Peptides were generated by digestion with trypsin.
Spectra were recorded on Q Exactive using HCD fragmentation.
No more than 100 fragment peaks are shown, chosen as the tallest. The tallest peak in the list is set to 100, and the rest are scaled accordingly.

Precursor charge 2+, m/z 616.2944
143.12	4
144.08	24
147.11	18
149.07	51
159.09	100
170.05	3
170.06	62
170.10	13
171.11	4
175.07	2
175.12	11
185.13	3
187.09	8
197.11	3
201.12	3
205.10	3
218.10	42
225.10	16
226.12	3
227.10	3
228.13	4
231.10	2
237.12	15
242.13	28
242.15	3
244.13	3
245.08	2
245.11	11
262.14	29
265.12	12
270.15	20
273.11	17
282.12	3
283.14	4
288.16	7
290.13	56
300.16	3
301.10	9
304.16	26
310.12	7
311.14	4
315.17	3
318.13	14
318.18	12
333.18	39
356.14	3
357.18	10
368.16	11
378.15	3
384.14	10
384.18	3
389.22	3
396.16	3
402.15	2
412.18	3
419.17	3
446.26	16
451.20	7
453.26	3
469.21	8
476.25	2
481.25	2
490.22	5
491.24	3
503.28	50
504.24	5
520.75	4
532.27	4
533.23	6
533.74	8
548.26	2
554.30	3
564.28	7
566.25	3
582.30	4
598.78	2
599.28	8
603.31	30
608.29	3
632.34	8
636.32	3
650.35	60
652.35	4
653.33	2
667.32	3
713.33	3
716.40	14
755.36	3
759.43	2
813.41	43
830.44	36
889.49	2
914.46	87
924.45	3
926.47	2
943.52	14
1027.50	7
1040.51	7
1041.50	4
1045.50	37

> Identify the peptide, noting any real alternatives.
WMTYFGLADK
P(correct): 0.99
Could also be: none

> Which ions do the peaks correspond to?
143.12	GL-CO internal
147.11	y1
159.09	immonium W
171.11	GL internal
185.13	LA internal
205.10	FG internal
237.12	TY-CO internal
242.15	GLA internal
244.13	y2-H2O
245.11	y2-NH3
262.14	y2
265.12	TY internal
283.14	YF-CO internal
290.13	a2
300.16	LAD internal
311.14	YF internal
315.17	y3-H2O
318.13	b2
318.18	FGL internal
333.18	y3
357.18	GLAD internal
368.16	YFG internal
378.15	MTY-H2O internal
389.22	FGLA internal
396.16	MTY internal
412.18	TYF internal
419.17	b3
446.26	y4
469.21	TYFG internal
503.28	y5
632.34	y6-H2O
650.35	y6
813.41	y7
914.46	y8
1045.50	y9

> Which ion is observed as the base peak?
Assignment for m/z 159.09: immonium W, i.e. the immonium ion of tryptophan.

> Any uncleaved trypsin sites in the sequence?
Missed sites: 0.

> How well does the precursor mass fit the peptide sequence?
From the calculated m/z, 616.2944, an error of -0.1 ppm follows.

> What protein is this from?
Periplasmic binding protein (MMINT_05680, R9T983, Methanomassiliicoccus intestinalis), residues 67 to 76; number of other genes with the same peptide: 1.